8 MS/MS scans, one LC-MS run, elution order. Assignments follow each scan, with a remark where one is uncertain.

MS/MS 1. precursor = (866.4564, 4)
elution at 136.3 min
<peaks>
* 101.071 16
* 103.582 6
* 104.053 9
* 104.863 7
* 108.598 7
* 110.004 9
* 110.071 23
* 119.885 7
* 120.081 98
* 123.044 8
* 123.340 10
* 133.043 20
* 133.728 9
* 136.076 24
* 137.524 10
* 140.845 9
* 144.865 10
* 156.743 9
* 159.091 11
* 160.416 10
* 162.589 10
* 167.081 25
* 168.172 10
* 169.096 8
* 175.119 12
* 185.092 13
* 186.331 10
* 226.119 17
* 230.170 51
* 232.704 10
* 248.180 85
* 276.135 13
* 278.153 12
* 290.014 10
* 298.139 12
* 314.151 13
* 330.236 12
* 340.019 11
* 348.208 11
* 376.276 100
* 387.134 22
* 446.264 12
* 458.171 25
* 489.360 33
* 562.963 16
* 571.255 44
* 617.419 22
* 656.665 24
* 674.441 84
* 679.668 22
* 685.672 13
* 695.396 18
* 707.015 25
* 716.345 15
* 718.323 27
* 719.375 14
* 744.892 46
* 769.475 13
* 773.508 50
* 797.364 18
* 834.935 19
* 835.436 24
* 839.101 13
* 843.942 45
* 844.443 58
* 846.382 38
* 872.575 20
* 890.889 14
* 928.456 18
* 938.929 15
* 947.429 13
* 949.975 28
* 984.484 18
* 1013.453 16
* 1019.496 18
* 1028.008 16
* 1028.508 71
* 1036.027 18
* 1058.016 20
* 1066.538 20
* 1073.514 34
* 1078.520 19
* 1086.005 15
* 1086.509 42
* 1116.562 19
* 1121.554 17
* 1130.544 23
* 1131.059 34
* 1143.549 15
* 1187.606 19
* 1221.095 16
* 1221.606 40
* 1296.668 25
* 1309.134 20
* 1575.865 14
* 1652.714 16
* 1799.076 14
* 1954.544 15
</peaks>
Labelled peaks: imm Q (101.071) | imm M (104.053) | imm H (110.071) | imm C(cam) (133.043) | cleaved tag (230.170) | b4²⁺ (348.208) | y1 (376.276) | b6-H2O²⁺ (446.264) | y2 (489.360) | b13³⁺ (562.963) | y3 (617.419) | y4 (674.441) | b11²⁺ (744.892) | y5 (773.508) | b13-H2O²⁺ (834.935) | b13-NH3²⁺ (835.436) | b13²⁺ (843.942) | b13²⁺ isotope (844.443) | y6 (872.575) | b15²⁺ (949.975) | b16-H2O²⁺ (984.484) | b17²⁺ (1073.514) | b20-NH3²⁺ (1221.606)
Candidate peptides: {"[TMT6plex]-IQHSITAQDHQPTPDSC[Carbamidomethyl]IISMVVGQLK[TMT6plex] selected as M+1": 0.35}

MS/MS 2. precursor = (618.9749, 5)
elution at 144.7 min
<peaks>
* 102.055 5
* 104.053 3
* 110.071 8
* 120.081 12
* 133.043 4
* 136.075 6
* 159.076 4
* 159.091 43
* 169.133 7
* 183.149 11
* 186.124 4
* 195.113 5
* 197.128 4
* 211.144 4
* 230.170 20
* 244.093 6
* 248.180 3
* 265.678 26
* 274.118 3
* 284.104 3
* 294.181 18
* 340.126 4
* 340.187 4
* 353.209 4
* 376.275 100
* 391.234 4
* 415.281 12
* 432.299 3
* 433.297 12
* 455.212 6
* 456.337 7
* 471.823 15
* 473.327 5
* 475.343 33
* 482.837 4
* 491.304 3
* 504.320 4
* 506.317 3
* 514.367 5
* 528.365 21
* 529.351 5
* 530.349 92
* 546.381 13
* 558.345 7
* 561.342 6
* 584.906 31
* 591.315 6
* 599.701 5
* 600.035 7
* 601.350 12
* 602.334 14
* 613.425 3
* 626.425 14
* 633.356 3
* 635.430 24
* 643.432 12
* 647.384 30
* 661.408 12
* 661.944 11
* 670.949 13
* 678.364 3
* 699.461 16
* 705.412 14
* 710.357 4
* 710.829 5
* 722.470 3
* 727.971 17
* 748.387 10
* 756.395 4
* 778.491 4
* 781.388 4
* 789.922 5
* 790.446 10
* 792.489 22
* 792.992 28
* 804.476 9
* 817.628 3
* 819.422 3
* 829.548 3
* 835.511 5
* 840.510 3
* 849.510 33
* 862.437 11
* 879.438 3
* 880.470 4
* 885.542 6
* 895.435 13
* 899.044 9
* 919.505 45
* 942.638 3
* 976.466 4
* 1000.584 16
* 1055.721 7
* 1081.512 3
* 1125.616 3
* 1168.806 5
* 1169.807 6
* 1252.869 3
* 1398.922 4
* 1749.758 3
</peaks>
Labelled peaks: imm E (102.055) | internal VP-CO (169.133) | internal PI-CO (183.149) | internal PP (195.113) | internal VP (197.128) | internal PI (211.144) | cleaved tag (230.170) | internal EN (244.093) | internal VPP (294.181) | internal PIE (340.187) | y1 (376.275) | internal PPVP (391.234) | b3²⁺ (415.281) | internal PIED (455.212) | b4²⁺ (471.823) | y2 (475.343) | internal PPVPI (504.320) | b5²⁺ (528.365) | y3-NH3 (529.351) | y3-NH3 isotope (530.349) | y3 (546.381) | b6²⁺ (584.906) | b7-H2O²⁺ (626.425) | internal PPVPIE (633.356) | b7²⁺ (635.430) | y10²⁺ (647.384) | y4 (661.408) | b8-H2O²⁺ (661.944) | b8²⁺ (670.949) | b9²⁺ (699.461) | b10²⁺ (727.971) | y5 (790.446) | b11²⁺ (792.489) | b11²⁺ isotope (792.992) | b3 (829.548) | b12-H2O²⁺ (840.510) | b12²⁺ (849.510) | b13²⁺ (899.044) | b4 (942.638) | y7 (1000.584) | b5 (1055.721) | b6 (1168.806) | b6 isotope (1169.807)
Candidate peptides: {"[TMT6plex]-LK[TMT6plex]EIIITAGGENVPPVPIEDAVK[TMT6plex] selected as M+1": 0.99}
Formula: C133[13C]12H244N29[15N]3O40
Bonds covered: 17 of 22

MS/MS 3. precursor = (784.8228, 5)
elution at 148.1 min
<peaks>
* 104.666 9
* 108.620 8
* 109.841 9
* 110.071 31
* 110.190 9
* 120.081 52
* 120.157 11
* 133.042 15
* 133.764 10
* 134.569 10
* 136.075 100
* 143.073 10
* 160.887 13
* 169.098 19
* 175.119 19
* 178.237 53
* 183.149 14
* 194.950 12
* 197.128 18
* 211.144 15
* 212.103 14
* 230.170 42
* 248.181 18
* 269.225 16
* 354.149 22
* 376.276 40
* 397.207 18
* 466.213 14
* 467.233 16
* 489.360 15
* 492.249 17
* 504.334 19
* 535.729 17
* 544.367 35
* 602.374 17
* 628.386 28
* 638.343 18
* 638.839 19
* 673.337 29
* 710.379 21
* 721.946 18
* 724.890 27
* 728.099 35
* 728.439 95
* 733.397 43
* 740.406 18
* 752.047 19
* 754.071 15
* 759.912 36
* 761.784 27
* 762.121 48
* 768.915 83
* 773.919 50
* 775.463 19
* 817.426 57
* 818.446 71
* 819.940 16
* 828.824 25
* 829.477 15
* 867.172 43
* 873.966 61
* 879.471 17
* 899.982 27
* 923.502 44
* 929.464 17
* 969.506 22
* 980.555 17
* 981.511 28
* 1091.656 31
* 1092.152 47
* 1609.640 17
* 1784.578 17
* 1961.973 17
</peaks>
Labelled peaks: imm H (110.071) | imm C(cam) (133.042) | imm Y (136.075) | y1 (175.119) | cleaved tag (230.170) | y10²⁺ (710.379) | b12-NH3²⁺ (724.890) | b12²⁺ (733.397) | y11²⁺ (759.912) | b13²⁺ (768.915) | y12²⁺ (817.426) | b14²⁺ (818.446) | y13²⁺ (873.966) | b15²⁺ (899.982) | y14²⁺ (923.502) | b16²⁺ (981.511)
Candidate peptides: {"VADAHLDK[TMT6plex]VESAAVYYLVLDVK[TMT6plex]ESDC[Carbamidomethyl]PVLSR": 0.90}
Formula: C169[13C]8H285N41[15N]2O54S
Bonds covered: 11 of 30

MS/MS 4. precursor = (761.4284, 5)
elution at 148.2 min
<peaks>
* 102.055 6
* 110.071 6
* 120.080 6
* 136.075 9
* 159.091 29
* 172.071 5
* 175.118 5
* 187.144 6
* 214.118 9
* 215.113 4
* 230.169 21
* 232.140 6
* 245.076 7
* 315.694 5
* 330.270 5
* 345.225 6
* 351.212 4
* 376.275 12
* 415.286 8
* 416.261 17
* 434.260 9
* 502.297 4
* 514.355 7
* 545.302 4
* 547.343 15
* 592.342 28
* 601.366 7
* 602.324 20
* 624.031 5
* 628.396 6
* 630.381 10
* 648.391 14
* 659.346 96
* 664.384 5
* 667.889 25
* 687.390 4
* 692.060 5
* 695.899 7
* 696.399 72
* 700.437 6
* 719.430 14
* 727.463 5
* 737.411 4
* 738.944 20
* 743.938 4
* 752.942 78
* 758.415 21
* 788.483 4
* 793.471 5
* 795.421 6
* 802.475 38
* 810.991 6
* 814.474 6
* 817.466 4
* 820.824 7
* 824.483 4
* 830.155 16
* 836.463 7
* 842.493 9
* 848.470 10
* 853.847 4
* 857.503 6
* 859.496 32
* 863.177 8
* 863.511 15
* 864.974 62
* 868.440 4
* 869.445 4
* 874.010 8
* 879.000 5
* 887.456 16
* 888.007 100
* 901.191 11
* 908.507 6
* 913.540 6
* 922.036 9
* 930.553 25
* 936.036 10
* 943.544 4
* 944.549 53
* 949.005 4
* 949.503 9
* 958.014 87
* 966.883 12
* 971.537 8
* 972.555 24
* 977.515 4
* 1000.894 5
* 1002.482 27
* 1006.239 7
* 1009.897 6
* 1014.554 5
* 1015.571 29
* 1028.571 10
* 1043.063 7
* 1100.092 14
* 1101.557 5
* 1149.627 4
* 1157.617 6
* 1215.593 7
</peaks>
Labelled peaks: imm E (102.055) | imm F (120.080) | imm W (159.091) | internal NG (172.071) | y1 (175.118) | internal VN (214.118) | y2-NH3 (215.113) | cleaved tag (230.169) | y2 (232.140) | internal DE (245.076) | y3 (345.225) | internal K[TMT6plex]G (415.286) | y4 (416.261) | b2 (434.260) | internal GK[TMT6plex]V (514.355) | y5 (545.302) | b3 (547.343) | internal WGK[TMT6plex] (601.366) | y6 (602.324) | internal GK[TMT6plex]VN (628.396) | b4-H2O (630.381) | b4 (648.391) | y7 (659.346) | b8²⁺ (667.889) | b9-H2O²⁺ (687.390) | b9²⁺ (696.399) | internal WGK[TMT6plex]V (700.437) | b5 (719.430) | b10-H2O²⁺ (743.938) | b10²⁺ (752.942) | y8 (758.415) | b11-H2O²⁺ (793.471) | b11²⁺ (802.475) | b17³⁺ (830.155) | y14²⁺ (836.463) | b6 (848.470) | b12²⁺ (859.496) | b18³⁺ (863.177) | b18³⁺ isotope (863.511) | y15²⁺ (864.974) | y9-H2O (869.445) | b13-H2O²⁺ (879.000) | y9 (887.456) | b13²⁺ (888.007) | b19³⁺ (901.191) | b14-NH3²⁺ (936.036) | b14²⁺ (944.549) | y16-H2O²⁺ (949.005) | y16-NH3²⁺ (949.503) | y16²⁺ (958.014) | b21³⁺ (972.555) | b7 (977.515) | y10 (1002.482) | y17²⁺ (1014.554) | b22³⁺ (1015.571) | y25³⁺ (1028.571) | y18²⁺ (1043.063) | y19²⁺ (1100.092) | y11 (1101.557) | y20²⁺ (1149.627) | y12 (1215.593)
Candidate peptides: {"[TMT6plex]-GFLTAEEK[TMT6plex]GLVNGLWGK[TMT6plex]VNVDEVGGEALGR selected as M+1": 0.99}
Formula: C162[13C]12H280N41[15N]3O50
Bonds covered: 28 of 29

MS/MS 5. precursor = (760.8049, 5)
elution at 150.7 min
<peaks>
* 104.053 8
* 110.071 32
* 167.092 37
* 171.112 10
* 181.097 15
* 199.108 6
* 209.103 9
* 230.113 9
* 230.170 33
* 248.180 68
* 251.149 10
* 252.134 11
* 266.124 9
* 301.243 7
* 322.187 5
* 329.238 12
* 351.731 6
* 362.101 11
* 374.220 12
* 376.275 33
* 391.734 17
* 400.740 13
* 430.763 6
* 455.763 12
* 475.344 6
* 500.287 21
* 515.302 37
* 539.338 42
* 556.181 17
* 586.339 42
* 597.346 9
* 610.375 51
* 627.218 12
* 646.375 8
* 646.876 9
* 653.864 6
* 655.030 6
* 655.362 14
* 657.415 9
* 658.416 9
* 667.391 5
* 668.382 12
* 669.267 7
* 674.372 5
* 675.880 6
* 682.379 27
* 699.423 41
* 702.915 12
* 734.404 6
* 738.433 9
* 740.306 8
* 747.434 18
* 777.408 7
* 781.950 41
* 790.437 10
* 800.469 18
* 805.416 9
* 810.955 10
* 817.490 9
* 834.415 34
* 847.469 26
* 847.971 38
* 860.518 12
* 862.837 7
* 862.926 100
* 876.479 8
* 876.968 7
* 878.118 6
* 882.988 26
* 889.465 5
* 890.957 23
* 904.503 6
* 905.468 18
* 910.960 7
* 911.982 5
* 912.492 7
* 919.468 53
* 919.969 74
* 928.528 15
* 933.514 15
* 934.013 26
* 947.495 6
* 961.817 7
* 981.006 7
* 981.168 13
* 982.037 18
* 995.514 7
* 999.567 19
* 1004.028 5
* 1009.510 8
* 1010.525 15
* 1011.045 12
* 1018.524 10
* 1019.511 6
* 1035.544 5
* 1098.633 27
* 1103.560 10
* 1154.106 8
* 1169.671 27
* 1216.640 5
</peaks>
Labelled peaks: imm M (104.053) | imm H (110.071) | cleaved tag (230.170) | a1 (301.243) | internal LHA (322.187) | b1 (329.238) | internal MDD (362.101) | b3 (515.302) | b4 (586.339) | b11²⁺ (653.864) | b5 (699.423) | b6 (800.469) | b14²⁺ (834.415) | b15²⁺ (890.957) | b7 (928.528) | b17-H2O²⁺ (981.006) | b8 (999.567) | b9 (1098.633) | b10 (1169.671)
Candidate peptides: {"[TMT6plex]-VADALTQAVAHMDDLPTAM[Oxidation]SALSDLHAYK[TMT6plex]LR selected as M+1": 0.85}
Formula: C160[13C]8H274N42[15N]2O51S2
Bonds covered: 12 of 30

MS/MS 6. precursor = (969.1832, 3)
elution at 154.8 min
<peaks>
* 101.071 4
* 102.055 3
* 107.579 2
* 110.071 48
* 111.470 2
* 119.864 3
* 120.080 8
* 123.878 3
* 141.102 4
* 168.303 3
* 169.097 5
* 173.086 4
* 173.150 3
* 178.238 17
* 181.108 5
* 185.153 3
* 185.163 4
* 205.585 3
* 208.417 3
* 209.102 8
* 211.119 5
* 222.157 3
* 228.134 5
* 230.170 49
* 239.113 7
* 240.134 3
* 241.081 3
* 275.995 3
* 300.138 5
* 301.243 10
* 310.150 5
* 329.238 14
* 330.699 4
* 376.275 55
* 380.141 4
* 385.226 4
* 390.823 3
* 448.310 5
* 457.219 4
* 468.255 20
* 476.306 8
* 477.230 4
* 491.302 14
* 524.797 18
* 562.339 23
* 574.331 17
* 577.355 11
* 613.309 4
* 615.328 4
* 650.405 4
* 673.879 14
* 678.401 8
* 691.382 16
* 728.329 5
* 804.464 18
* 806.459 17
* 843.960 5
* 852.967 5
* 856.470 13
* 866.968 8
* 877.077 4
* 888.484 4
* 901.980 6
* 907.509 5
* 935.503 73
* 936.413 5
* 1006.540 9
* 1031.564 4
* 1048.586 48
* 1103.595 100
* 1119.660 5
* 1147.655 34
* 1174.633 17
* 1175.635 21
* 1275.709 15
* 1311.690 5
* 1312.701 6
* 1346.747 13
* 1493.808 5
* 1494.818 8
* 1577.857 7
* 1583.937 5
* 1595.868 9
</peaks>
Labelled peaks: imm Q (101.071) | imm E (102.055) | imm H (110.071) | imm F (120.080) | internal AP-CO (141.102) | internal AP (169.097) | internal HA-CO (181.108) | internal HA (209.102) | internal TH-CO (211.119) | internal VQ (228.134) | cleaved tag (230.170) | internal TH (239.113) | internal APA (240.134) | internal PAM (300.138) | a1 (301.243) | internal THA (310.150) | b1 (329.238) | y1 (376.275) | a2 (448.310) | internal AFTH (457.219) | y6²⁺ (468.255) | b2 (476.306) | y2 (491.302) | y3 (562.339) | b3 (577.355) | a4 (650.405) | b4 (678.401) | y4 (691.382) | y5 (804.464) | b5 (806.459) | b14²⁺ (901.980) | a6 (907.509) | b6 (935.503) | y7 (1006.540) | b7-NH3 (1031.564) | b7 (1048.586) | y8 (1103.595) | a8 (1119.660) | b8 (1147.655) | y9 (1174.633) | y9 isotope (1175.635) | b9 (1275.709) | y10 (1311.690) | y10 isotope (1312.701) | b10 (1346.747) | b11 (1493.808) | b11 isotope (1494.818)
Candidate peptides: {"[TMT6plex]-VFTTQELVQAFTHAPAMLEADK[TMT6plex]": 0.90}
Formula: C126[13C]8H211N29[15N]2O38S
Bonds covered: 21 of 21

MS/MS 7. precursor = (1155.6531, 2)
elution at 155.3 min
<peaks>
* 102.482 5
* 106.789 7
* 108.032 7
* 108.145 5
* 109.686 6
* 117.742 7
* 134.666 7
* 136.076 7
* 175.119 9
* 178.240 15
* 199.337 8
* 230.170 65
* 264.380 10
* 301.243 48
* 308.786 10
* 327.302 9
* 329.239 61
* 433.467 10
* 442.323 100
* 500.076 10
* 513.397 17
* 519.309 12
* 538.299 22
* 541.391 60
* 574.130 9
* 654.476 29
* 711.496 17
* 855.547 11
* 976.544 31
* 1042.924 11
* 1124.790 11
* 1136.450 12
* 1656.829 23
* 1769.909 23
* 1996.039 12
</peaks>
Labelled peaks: imm Y (136.076) | y1 (175.119) | cleaved tag (230.170) | a1 (301.243) | b1 (329.239) | b2 (442.323) | a3 (513.397) | y4 (538.299) | b3 (541.391) | b4 (654.476) | b5 (711.496) | b7 (855.547) | y8 (976.544)
Candidate peptides: {"[TMT6plex]-VLVLGSGYVSEPVLEYLSR selected as M+1": 0.99}
Formula: C104[13C]4H174N23[15N]O31
Bonds covered: 9 of 18

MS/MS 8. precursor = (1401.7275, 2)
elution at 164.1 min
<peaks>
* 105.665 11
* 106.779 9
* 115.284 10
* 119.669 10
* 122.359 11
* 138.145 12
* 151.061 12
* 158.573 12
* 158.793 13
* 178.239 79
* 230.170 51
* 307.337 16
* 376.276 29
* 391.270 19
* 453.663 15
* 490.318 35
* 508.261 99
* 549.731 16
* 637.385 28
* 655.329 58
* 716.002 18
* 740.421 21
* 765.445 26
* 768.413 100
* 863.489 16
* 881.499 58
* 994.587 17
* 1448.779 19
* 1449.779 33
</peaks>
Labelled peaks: cleaved tag (230.170) | y1 (376.276) | y2 (490.318) | b2 (508.261) | y3 (637.385) | b3 (655.329) | a4 (740.421) | y4 (765.445) | b4 (768.413) | b5-H2O (863.489) | b5 (881.499) | b6 (994.587) | y9 (1448.779) | y9 isotope (1449.779)
Candidate peptides: {"[TMT6plex]-YDFLIIEDDPYYFLQFNK[TMT6plex] selected as M+1": 0.99}
Formula: C131[13C]8H195N23[15N]2O36
Bonds covered: 10 of 17

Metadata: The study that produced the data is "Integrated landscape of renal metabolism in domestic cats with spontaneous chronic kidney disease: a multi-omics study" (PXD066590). The sample material stems from Felis catus. Protein digestion was performed with trypsin. Analysis was carried out on Orbitrap Fusion Lumos.